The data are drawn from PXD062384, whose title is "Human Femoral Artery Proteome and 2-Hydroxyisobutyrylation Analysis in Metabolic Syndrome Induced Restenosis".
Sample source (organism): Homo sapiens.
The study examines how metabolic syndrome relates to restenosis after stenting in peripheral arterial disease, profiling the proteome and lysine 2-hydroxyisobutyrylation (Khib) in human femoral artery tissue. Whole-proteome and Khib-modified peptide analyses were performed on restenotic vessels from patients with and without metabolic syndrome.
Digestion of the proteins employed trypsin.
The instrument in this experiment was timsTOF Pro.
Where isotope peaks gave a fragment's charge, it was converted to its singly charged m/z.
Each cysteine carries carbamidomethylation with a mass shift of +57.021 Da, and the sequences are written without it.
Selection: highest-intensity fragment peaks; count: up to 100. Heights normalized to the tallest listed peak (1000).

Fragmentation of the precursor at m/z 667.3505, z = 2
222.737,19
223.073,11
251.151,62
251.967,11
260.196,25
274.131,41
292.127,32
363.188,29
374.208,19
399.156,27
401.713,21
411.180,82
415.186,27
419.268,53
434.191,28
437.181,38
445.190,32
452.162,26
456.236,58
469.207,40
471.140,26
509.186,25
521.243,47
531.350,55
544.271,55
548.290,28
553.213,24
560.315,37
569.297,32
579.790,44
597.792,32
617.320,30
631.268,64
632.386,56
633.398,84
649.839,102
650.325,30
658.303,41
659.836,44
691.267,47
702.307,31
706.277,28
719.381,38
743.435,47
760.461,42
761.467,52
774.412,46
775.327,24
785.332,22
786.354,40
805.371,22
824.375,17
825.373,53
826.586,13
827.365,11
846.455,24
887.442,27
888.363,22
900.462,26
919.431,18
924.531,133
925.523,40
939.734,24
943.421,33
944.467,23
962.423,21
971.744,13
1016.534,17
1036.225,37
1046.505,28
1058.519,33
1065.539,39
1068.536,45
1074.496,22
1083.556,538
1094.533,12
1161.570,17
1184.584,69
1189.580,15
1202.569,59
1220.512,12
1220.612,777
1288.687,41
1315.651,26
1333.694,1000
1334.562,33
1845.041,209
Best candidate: LHCYQTLTGIK (confidence 99%)
Theoretical neutral mass: 1332.6860 Da
Explained intensity: 52%
Source protein: Trafficking protein particle complex subunit 4 (TRAPPC4, Q9Y296)
Precursor neutral mass: 1332.686 Da
Order not shown by the fragments: L7-G9, I10-K11
Marked peaks: y2 (260.20); y5 (531.35); y6 (632.39); y7 (760.46); y9 (1083.56); y10 (1220.61); b2 (251.15); b3 (411.18); b5 (702.31); b9 (1074.50); y7-17 (743.44); y9-18 (1065.54); b6-18 (785.33); a9 (1046.51); precursor (1333.69); int(CYQ) (452.16)